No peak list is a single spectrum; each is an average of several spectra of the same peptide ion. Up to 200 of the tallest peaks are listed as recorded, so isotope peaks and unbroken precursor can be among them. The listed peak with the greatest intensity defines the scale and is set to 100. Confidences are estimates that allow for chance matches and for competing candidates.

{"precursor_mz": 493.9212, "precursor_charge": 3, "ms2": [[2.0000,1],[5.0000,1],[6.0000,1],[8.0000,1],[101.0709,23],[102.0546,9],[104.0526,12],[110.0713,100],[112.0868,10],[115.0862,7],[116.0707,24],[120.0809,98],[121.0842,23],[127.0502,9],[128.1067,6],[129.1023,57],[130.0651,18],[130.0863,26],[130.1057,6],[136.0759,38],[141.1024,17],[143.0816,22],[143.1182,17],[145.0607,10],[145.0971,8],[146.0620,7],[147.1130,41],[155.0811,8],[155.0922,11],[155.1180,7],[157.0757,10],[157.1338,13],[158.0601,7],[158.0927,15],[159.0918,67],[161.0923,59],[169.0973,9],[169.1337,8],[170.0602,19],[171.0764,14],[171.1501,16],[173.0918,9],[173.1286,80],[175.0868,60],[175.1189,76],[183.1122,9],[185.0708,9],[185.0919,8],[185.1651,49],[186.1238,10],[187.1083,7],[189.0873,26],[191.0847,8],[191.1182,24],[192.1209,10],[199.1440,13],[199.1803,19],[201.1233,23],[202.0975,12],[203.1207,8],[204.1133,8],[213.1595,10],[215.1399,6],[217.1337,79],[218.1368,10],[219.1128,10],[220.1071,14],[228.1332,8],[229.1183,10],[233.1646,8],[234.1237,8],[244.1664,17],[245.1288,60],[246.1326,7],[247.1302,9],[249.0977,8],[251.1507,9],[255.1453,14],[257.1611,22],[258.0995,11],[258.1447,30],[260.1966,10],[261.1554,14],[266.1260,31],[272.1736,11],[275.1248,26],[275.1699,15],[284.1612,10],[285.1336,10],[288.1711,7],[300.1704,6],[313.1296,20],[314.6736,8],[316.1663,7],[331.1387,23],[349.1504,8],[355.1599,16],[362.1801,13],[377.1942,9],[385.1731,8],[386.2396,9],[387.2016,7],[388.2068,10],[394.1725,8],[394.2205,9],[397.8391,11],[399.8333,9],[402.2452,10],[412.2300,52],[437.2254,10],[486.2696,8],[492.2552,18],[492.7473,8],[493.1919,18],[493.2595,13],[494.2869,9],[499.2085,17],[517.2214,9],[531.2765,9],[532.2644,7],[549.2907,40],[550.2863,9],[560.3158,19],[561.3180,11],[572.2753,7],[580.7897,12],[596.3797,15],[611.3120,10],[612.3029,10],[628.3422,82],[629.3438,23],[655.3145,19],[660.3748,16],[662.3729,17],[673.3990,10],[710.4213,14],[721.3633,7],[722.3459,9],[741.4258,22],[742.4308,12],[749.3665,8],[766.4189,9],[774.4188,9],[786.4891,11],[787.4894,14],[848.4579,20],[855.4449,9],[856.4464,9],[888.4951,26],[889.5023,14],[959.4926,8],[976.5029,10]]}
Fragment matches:
147.11,y1 +K
275.17,y2 +Q
412.23,y3 +H
549.29,y4 +H
662.37,y5 +I
848.46,y6 +W
976.50,y7 +Q
189.09,b2 +TS
129.10,y1-H2O
130.09,y1-NH3
257.16,y2-H2O
258.14,y2-NH3
394.22,y3-H2O
531.28,y4-H2O
532.26,y4-NH3
959.49,y7-NH3
171.08,b2-H2O
284.16,b3-H2O
161.09,a2
388.21,internal IHH
437.23,internal WIH
517.22,internal W[Oxidation]QW
101.07,Imm-Q
110.07,Imm-H
159.09,Imm-W
130.11,y1-H2O iso1
550.29,y4 iso1
Putative peptide: TSIW[Oxidation]QWIHHQK, 98%
Modified residues: oxidation on W4; Chemical formula: C69H98N20O17; Calculated mass: 1478.7419 Da; Bond coverage: 8 of 10; Source protein: Malate synthase A (aceB, P08997); Residues whose order the peaks leave open: T1-S2, I3-W4

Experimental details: Biological source: Escherichia coli. Tandem mass spectra were obtained by HCD.